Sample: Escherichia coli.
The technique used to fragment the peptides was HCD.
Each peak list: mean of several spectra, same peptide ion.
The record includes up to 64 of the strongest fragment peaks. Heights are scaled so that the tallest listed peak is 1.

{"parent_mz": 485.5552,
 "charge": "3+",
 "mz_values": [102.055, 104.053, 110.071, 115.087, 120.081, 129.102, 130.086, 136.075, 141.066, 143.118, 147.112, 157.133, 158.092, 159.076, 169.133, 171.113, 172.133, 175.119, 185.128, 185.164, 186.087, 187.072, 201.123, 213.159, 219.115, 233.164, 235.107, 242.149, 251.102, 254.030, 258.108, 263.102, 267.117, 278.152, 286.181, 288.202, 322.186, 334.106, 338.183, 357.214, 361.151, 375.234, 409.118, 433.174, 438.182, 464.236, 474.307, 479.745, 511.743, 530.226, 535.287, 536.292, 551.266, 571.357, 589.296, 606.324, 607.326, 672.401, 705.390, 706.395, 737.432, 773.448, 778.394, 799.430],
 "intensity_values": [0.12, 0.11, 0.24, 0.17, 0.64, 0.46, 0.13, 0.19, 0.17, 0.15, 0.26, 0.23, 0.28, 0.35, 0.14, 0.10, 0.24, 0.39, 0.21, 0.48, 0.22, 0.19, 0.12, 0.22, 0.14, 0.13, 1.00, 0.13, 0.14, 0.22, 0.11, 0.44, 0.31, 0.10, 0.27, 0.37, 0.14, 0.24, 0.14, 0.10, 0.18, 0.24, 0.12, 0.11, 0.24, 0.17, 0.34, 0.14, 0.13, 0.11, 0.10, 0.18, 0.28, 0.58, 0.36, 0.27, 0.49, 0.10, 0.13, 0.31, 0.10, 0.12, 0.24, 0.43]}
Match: DAM(+15.99)VPM(+15.99)GGLLC(+57.02)MK
Confidence: 0.99
Close rivals: none found
Modifications: oxidation on M3, oxidation on M6 and carbamidomethylation on C11 | Intensity explained: 20% | Bond coverage: 9 of 12 | Protein match: Tryptophanase (tnaA, P0A853) | Residues: 271-283 | Species: Escherichia coli
Fragment annotation:
| m/z | ion |
|---|---|
| 147.112 | y1 |
| 278.152 | y2 |
| 438.182 | y3 |
| 551.266 | y4 |
| 778.394 | y7 |
| 511.743 | y9++ |
| 187.072 | b2 |
| 334.106 | b3 |
| 433.174 | b4 |
| 530.226 | b5 |
| 129.102 | y1-H2O |
| 130.086 | y1-NH3 |
| 479.745 | y9-CH4SO++ |
| 159.076 | a2 |
| 104.053 | Imm-M |